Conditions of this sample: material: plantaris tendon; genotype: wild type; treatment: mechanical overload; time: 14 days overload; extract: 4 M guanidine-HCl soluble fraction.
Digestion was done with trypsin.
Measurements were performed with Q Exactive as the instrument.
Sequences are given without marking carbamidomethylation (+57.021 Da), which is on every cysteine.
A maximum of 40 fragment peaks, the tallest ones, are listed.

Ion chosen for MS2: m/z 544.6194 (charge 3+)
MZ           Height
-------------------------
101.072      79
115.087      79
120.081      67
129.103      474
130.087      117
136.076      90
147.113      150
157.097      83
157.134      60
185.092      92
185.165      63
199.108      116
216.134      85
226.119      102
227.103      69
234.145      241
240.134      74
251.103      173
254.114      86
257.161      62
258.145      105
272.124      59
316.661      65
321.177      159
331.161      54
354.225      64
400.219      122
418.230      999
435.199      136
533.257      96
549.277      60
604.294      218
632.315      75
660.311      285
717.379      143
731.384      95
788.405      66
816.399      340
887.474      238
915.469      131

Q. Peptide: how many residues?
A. 15 residues.

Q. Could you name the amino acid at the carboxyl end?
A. K = lysine.

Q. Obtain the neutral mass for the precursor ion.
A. 1630.836 Da, which is the difference m/z − 1.00728 multiplied by 3.

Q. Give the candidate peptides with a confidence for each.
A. DYRPQVGVIADPSSK (confident, 99%)

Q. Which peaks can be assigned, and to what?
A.
| m/z | ion |
|---|---|
| 418.23 | y4 |
| 129.10 | y1-H2O |
| 816.40 | b7 |
| 660.31 | b5 |
| 234.15 | y2 |
| 887.47 | a8 |
| 604.29 | y6 |
| 251.10 | a2 |
| 321.18 | y3 |
| 147.11 | y1 |
| 717.38 | y7 |
| 435.20 | b3 |
| 915.47 | b8 |
| 400.22 | y4-H2O |
| 130.09 | y1-NH3 |
| 226.12 | int. PQ |
| 533.26 | y5 |
| 185.09 | int. PS |
| 136.08 | imm Y |
| 254.11 | int. PSS-H2O |
| 216.13 | y2-H2O |
| 157.10 | int. VG |
| 101.07 | imm Q |
| 632.32 | a5 |
| 788.41 | a7 |
| 272.12 | int. PSS |

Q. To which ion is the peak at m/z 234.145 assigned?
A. The peak at m/z 234.145 belongs to y2, i.e. the last 2 residues (SK), charge 1+.